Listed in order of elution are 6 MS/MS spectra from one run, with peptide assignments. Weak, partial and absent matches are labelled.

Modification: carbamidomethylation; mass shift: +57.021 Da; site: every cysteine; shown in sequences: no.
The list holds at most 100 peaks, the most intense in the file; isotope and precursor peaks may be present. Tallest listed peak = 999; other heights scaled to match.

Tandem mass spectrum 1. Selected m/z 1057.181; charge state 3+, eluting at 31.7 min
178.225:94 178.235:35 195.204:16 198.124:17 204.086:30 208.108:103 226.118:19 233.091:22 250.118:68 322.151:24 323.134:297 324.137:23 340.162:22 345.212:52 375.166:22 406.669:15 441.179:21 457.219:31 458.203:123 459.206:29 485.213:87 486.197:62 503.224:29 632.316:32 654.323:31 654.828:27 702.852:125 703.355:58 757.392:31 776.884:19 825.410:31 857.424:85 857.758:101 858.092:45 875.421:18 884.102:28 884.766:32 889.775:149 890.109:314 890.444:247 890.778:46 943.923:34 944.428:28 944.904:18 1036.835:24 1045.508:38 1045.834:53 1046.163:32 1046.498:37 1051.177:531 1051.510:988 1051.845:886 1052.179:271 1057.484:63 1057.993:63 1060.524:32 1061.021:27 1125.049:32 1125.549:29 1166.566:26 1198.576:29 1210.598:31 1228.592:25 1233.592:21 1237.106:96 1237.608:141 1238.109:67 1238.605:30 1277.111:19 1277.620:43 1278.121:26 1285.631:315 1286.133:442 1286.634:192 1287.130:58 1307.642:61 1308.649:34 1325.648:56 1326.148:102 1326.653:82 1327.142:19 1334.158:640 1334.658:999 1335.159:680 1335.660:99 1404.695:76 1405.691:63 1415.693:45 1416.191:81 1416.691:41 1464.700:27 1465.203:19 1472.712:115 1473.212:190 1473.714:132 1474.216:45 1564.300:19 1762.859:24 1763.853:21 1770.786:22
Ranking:
* QPNYPPPQQNSRPNFPPPQNNPTQQQR	very likely
Peaks accounted for: y6 (757.392) | y10 (1210.598) | y11 +P (1307.642) | y11 2+ (654.323) | y12 +P (1404.695) | y12 2+ (702.852) | y15 +PNF (1762.859) | y18 2+ +NSR (1060.524) | y21 2+ +PQQ (1237.106) | y22 2+ +P (1285.631) | y23 2+ +P (1334.158) | y24 2+ +Y (1415.693) | y25 2+ +N (1472.712) | b2 +QP (226.118) | b3 +N (340.162) | b4 +Y (503.224) | y21-NH3 2+ (1228.592) | y22-NH3 2+ (1277.111) | y23-NH3 2+ (1325.648) | b2-H2O (208.108) | b3-H2O (322.151) | b3-NH3 (323.134) | b4-H2O (485.213) | b4-NH3 (486.197) | a2 (198.124) | precursor-H2O 3+ (1051.177) | internal PNY (375.166) | b3-NH3 isotope (324.137) | y11 2+ isotope (654.828) | y12 2+ isotope (703.355) | precursor-H2O 3+ isotope (1051.510) | precursor-H2O 3+ 2nd isotope (1051.845) | precursor-H2O 3+ 3rd isotope (1052.179) | y18 2+ isotope (1061.021) | y21 2+ isotope (1237.608) | y21 2+ 2nd isotope (1238.109) | y21 2+ 3rd isotope (1238.605) | y22-NH3 2+ isotope (1277.620) | y22-NH3 2+ 2nd isotope (1278.121) | y22 2+ isotope (1286.133) | y22 2+ 2nd isotope (1286.634) | y22 2+ 3rd isotope (1287.130) | y11 isotope (1308.649) | y23-NH3 2+ isotope (1326.148) | y23-NH3 2+ 2nd isotope (1326.653) | y23 2+ isotope (1334.658) | y23 2+ 2nd isotope (1335.159) | y23 2+ 3rd isotope (1335.660) | y12 isotope (1405.691) | y24 2+ isotope (1416.191) | y24 2+ 2nd isotope (1416.691) | y25 2+ isotope (1473.212) | y25 2+ 2nd isotope (1473.714) | y25 2+ 3rd isotope (1474.216) | y15 isotope (1763.853)

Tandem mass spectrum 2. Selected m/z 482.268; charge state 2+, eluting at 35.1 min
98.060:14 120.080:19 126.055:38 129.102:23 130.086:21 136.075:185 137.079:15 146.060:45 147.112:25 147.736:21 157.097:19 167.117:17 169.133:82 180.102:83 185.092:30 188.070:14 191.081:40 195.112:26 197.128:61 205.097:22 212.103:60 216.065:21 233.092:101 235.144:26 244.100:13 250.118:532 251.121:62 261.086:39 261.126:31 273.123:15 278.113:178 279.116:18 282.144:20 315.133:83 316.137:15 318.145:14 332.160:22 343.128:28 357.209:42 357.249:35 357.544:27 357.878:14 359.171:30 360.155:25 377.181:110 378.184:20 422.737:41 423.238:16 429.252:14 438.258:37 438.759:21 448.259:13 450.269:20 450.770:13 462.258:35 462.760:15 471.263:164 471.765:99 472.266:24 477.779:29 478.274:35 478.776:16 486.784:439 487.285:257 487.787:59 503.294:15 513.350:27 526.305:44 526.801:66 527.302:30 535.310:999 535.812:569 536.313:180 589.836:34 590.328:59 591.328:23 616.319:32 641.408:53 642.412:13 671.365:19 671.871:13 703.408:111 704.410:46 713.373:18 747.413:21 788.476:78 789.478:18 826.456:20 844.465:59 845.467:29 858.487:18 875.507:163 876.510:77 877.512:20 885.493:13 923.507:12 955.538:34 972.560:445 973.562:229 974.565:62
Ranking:
* LM(ox)LSQLSR	very likely
Peaks accounted for: y4 (503.294) | y5 +S (590.328) | y6 +L (703.408) | b2 +LM(ox) (261.126) | b2-CH4SO (197.128) | precursor-CH4SO 2+ (450.269) | precursor-CH4SO 2+ isotope (450.770) | y5 isotope (591.328) | y6 isotope (704.410)
Probably mixed in: NYVPPSFQRPLK/3 at m/z 482.60, with y1 (147.112) | b2 (278.113) | y3 (357.249) | b3 (377.181) | y4 (513.350) | y5 (641.408) | y6 (788.476) | y7 (875.507) | y8 (972.560)

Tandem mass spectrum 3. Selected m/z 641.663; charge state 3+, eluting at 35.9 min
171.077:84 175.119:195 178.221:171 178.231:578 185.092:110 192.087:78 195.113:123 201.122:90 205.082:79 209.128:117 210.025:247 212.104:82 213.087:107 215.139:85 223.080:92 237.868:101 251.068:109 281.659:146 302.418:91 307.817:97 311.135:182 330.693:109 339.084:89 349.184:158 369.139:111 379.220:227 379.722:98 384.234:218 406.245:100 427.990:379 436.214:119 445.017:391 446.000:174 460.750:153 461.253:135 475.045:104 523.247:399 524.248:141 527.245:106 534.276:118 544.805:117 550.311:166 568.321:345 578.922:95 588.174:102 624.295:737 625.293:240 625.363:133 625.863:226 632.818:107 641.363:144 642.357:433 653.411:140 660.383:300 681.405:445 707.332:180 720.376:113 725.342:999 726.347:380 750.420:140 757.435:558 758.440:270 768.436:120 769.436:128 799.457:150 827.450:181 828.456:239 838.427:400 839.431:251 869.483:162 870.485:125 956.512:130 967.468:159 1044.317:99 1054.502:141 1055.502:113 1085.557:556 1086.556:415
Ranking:
* RNLPSISTSELTTSSSSR	near certain
Peaks accounted for: y1 +R (175.119) | y3 +SS (349.184) | y4 +S (436.214) | y5 +S (523.247) | y6 +T (624.295) | y7 +T (725.342) | y8 +L (838.427) | y9 +E (967.468) | y10 +S (1054.502) | b3 +RNL (384.234) | b5 +PS (568.321) | b6 +I (681.405) | b7 +S (768.436) | b8 +T (869.483) | b9 +S (956.512) | b10 +E (1085.557) | y7-H2O (707.332) | b5-H2O (550.311) | b7-H2O (750.420) | b10-H2O 2+ (534.276) | a6 (653.411) | internal PS (185.092) | internal SI (201.122) | internal LT (215.139) | y5 isotope (524.248) | y6 isotope (625.293) | y7 isotope (726.347) | y8 isotope (839.431) | b8 isotope (870.485) | y10 isotope (1055.502) | b10 isotope (1086.556)

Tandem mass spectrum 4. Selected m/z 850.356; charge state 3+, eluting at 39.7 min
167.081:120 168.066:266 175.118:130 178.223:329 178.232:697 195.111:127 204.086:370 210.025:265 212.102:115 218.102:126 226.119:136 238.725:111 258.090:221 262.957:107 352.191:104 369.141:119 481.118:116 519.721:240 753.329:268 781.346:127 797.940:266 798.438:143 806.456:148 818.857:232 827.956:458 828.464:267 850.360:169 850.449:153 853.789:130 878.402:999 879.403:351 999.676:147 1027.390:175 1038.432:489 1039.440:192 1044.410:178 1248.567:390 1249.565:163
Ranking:
* EEQVDQEGEPCPLCPGTCTTGGK	toss-up
Peaks accounted for: y8 (781.346) | y9 +P (878.402) | y10 +C (1038.432) | y10 2+ (519.721) | y12 +PL (1248.567) | y14 2+ +PC (753.329) | b9 (1044.410) | b3-H2O (369.141) | b9-NH3 (1027.390) | precursor 3+ (850.360) | y9 isotope (879.403) | y10 isotope (1039.440) | y12 isotope (1249.565)

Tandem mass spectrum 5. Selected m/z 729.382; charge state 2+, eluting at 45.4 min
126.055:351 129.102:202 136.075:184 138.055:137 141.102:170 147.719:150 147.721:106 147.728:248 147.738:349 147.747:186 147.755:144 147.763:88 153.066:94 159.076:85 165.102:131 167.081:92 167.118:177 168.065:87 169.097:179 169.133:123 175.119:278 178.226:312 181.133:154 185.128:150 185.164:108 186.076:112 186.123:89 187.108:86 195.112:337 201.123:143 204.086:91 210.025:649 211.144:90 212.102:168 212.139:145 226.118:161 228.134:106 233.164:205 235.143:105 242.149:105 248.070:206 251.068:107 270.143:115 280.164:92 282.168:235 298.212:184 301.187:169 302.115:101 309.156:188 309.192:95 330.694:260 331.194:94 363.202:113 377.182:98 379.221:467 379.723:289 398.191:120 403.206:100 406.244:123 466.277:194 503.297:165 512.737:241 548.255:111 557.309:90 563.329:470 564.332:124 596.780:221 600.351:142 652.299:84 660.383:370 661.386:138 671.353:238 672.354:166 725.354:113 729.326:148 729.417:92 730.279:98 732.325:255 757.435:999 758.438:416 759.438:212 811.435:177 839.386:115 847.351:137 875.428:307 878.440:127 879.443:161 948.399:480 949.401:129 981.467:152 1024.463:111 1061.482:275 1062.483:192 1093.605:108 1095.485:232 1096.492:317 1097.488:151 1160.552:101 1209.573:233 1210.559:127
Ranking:
* IAIVITDGSSDNPR	very likely
Peaks accounted for: y1 +R (175.119) | y7 (732.325) | y8 +D (847.351) | y9 +T (948.399) | y10 +I (1061.482) | y11 +V (1160.552) | b2 +IA (185.128) | b3 +I (298.212) | b2-H2O (167.118) | y9 isotope (949.401) | y10 isotope (1062.483)

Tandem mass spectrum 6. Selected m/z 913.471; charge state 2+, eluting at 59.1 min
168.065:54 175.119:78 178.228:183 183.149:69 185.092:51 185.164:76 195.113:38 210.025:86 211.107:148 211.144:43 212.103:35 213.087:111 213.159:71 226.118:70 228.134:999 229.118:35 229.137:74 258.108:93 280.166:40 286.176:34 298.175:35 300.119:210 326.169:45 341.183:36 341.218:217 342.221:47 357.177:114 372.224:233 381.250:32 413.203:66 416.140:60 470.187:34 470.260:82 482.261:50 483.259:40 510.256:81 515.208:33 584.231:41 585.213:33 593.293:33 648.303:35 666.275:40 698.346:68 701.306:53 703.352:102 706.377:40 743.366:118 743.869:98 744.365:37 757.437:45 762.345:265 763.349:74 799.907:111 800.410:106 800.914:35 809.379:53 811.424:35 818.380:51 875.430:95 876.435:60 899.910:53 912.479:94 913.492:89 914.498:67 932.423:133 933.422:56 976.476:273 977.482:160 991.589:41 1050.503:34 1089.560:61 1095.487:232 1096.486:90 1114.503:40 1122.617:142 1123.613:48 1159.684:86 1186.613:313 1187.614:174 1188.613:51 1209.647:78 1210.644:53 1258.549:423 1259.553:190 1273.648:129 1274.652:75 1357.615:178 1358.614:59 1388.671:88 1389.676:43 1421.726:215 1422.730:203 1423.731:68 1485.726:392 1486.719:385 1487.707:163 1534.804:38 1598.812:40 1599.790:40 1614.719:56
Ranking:
* VQLPDSPITINM(ox)EPQK	near certain
Peaks accounted for: y3 +PQK (372.224) | y5 +M(ox)E (648.303) | y6 +N (762.345) | y7 +I (875.430) | y8 +T (976.476) | y9 +I (1089.560) | y10 +P (1186.613) | y11 +S (1273.648) | y12 +D (1388.671) | y13 +P (1485.726) | y13 2+ (743.366) | y14 +L (1598.812) | y14 2+ (799.907) | b2 +VQ (228.134) | b3 +L (341.218) | y4-H2O (483.259) | y6-CH4SO (698.346) | y8-CH4SO (912.479) | y10-CH4SO (1122.617) | y11-CH4SO (1209.647) | y13-CH4SO (1421.726) | y14-CH4SO (1534.804) | b2-NH3 (211.107) | internal LP-CO (183.149) | internal SP (185.092) | internal LP (211.144) | internal PD (213.087) | internal PQ (226.118) | internal SPI-H2O (280.166) | internal SPI (298.175) | internal PDS (300.119) | internal LPD (326.169) | internal LPDS (413.203) | internal PDSPI (510.256) | b2 isotope (229.137) | b3 isotope (342.221) | y13 2+ isotope (743.869) | y13 2+ 2nd isotope (744.365) | y6 isotope (763.349) | y14 2+ isotope (800.410) | y14 2+ 2nd isotope (800.914) | y7 isotope (876.435) | y8 isotope (977.482) | y10-CH4SO isotope (1123.613) | y10 isotope (1187.614) | y10 2nd isotope (1188.613) | y11-CH4SO isotope (1210.644) | y11 isotope (1274.652) | y12 isotope (1389.676) | y13-CH4SO isotope (1422.730) | y13-CH4SO 2nd isotope (1423.731) | y13 isotope (1486.719)

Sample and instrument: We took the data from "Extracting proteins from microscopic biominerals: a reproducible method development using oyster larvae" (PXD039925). Material from Magallana hongkongensis was analysed. Method development for extracting proteins from microscopic biominerals, using the larval shells of the Hong Kong oyster. Shell proteins were extracted and analysed by bottom-up proteomics to establish a reproducible workflow. Sample conditions: material: larval shell; time: larva. Enzyme: trypsin. Instrument: Orbitrap Fusion Lumos, HCD.